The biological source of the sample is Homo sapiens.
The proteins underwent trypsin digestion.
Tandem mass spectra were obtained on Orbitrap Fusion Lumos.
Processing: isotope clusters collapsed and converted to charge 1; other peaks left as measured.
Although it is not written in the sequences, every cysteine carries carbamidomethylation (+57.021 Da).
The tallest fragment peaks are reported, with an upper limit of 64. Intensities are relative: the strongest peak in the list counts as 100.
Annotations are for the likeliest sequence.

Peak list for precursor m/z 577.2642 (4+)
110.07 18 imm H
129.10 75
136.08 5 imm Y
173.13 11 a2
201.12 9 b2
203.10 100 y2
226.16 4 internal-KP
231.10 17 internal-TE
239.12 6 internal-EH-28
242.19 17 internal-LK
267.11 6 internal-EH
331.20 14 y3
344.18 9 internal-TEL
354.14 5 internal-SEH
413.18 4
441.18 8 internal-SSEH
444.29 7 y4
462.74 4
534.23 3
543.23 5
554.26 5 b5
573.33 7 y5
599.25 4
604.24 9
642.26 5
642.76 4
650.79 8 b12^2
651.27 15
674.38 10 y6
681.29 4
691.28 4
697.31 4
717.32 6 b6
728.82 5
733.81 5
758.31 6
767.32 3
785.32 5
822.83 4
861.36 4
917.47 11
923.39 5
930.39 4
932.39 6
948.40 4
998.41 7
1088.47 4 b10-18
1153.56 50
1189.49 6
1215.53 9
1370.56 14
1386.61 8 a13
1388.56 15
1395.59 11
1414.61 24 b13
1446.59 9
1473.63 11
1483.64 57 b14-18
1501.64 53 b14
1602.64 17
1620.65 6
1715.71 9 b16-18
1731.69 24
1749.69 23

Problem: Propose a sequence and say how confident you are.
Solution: LSSEHYSSQSHGNSMTELKPS
Reliability: 99%

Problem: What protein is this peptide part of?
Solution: AF4/FMR2 family member 4 (AFF4, Q9UHB7), residues 270 to 290.

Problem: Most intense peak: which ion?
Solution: At m/z 203.10: y2, corresponding to the last 2 residues (PS), charge 1+.